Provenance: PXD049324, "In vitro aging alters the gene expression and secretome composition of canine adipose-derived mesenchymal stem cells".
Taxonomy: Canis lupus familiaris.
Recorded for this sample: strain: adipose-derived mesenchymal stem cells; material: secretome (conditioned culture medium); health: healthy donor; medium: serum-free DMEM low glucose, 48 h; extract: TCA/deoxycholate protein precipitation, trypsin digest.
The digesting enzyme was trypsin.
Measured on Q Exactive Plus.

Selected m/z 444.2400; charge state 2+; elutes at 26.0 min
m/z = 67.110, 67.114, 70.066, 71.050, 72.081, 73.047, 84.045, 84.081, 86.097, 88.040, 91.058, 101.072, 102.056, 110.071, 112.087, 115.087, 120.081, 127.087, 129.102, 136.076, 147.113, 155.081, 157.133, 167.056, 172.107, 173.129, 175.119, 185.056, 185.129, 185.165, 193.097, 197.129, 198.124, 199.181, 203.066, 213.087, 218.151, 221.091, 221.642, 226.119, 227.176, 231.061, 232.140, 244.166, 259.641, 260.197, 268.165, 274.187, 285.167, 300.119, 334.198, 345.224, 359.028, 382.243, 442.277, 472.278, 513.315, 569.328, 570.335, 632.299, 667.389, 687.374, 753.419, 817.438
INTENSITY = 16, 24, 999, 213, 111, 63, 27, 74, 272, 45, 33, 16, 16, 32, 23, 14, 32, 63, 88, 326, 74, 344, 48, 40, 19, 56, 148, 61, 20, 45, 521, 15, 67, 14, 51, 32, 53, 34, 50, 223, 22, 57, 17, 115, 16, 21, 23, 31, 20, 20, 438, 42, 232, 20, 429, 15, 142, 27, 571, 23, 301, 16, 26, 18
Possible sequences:
1) GYPGAPGLR [high]
Mods: none
Molecular formula: C40H62N12O11
Calculated mass: 886.4661 Da
Bonds covered: 6 of 8
Order not shown by the fragments: G1-Y2, G7-L8
Ion assignments: immonium P = 70.07 | immonium L/I = 86.10 | immonium R-NH3 = 112.09 | int. PG-CO = 127.09 | immonium Y = 136.08 | int. PG = 155.08 | y1 = 175.12 | a2 = 193.10 | b2 = 221.09 | y4(2+) = 221.64 | int. PGA = 226.12 | int. PGL = 268.17 | y7(2+) = 334.20 | y3 = 345.22 | y4 = 442.28 | y5 = 513.32 | y6 = 570.34 | y7 = 667.39